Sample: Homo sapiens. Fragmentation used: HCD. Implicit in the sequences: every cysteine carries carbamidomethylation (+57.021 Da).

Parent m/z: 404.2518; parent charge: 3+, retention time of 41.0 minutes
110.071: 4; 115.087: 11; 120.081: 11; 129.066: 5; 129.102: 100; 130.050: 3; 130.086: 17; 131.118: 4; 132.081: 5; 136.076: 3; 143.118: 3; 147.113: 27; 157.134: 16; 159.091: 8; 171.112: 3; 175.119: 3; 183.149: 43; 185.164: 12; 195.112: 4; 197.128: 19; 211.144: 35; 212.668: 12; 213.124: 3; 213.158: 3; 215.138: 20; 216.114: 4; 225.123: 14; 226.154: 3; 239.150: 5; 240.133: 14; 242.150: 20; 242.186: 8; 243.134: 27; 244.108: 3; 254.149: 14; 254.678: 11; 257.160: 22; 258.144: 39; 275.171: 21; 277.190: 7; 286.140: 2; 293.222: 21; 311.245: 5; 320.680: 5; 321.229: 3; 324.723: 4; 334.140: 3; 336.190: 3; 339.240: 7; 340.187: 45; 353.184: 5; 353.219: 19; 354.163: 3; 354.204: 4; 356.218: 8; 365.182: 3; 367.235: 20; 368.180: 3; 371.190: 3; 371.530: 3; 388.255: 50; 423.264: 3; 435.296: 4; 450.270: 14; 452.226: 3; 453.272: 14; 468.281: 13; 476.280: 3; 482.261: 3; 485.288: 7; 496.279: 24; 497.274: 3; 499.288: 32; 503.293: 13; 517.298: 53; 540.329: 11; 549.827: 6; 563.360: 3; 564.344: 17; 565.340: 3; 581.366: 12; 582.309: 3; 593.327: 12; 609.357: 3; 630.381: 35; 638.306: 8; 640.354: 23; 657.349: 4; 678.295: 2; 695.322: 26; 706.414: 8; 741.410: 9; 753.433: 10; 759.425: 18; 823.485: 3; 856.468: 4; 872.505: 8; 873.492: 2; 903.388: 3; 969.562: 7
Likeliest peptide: LKPLELELQK
ID confidence: 0.99
Molecular formula: C56H99N13O16
Monoisotopic mass: 1209.7333 Da
Cleavages seen: 8 of 9
Source protein: Glucoside xylosyltransferase 1 (GXYLT1, Q4G148)
Protein positions: 399-408
Observed mass: 1209.734 Da
Annotation:
ion	m/z
y1-H2O	129.102
y1-NH3	130.086
y1	147.113
b2	242.186
y2-H2O	257.160
y2-NH3	258.144
y2	275.171
a3	311.245
b3-H2O	321.229
b3	339.240
internal PLE	340.187
internal ELQ-H2O	353.184
internal LEL	356.218
internal ELQ	371.190
y3	388.255
b4-NH3	435.296
internal PLEL	453.272
internal KPLE	468.281
y8-H2O++	476.280
y8++	485.288
y4-H2O	499.288
y4	517.298
y9-H2O++	540.329
b5-H2O	563.360
b5-NH3	564.344
b5	581.366
y5	630.381
y6-H2O	741.410
y6	759.425
b7	823.485
y7	872.505
y8	969.562